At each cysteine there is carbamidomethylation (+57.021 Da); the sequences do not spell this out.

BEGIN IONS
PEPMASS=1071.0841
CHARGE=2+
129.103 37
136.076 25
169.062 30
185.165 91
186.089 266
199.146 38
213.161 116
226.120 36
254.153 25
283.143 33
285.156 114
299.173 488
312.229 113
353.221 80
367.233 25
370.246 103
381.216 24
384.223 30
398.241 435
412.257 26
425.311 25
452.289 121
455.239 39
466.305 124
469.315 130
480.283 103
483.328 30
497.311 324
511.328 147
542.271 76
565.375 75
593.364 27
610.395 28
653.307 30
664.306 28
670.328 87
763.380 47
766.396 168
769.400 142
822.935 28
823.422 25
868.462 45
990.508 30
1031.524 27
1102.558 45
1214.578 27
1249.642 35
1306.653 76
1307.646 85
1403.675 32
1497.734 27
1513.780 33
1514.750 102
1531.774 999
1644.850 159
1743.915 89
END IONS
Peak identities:
* 455.239 = y(4)
* 542.271 = y(5)
* 670.328 = y(6)
* 769.400 = y(7)
* 868.462 = y(8)
* 1031.524 = y(9)
* 1102.558 = y(10)
* 1249.642 = y(11)
* 1306.653 = y(12)
* 1531.774 = y(14)
* 766.396 = y(14)++
* 1644.850 = y(15)
* 822.935 = y(15)++
* 1743.915 = y(16)
* 186.089 = b(2)
* 299.173 = b(3)
* 398.241 = b(4)
* 497.311 = b(5)
* 610.395 = b(6)
* 129.103 = y(1)-H2O
* 653.307 = y(6)-NH3
* 1513.780 = y(14)-H2O
* 1514.750 = y(14)-NH3
* 169.062 = b(2)-NH3
* 381.216 = b(4)-NH3
* 480.283 = b(5)-NH3
* 593.364 = b(6)-NH3
* 370.246 = a(4)
* 469.315 = a(5)
* 185.165 = internal-LV-CO
* 199.146 = internal-VV
* 213.161 = internal-LV
* 226.120 = internal-PQ
* 283.143 = internal-PQG
* 312.229 = internal-LVV
* 425.311 = internal-LVVI
* 136.076 = imm Y
* 1307.646 = y(12) M+1
Likeliest peptide: GQLVVIPQGFAYVVQSHGNK
Match probability: 99%
Runners-up: nothing close
Monoisotopic mass: 2140.1429 Da
Error: +5.0 ppm
Explained intensity: 82%
Bond coverage: 14 of 19
Neutral mass: 2140.154 Da
Order not fixed by the main ion series: G1-Q2, P7-Q8, H17-K20

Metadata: The biological source of the sample is Arabidopsis thaliana. Recorded for this sample: strain: Col-0; genotype: wild type; material: seedlings (cotyledons); treatment: lincomycin; time: 6 days after sowing; extract: soluble protein fraction. The peptides come from proteins digested with trypsin. Acquired on Q Exactive.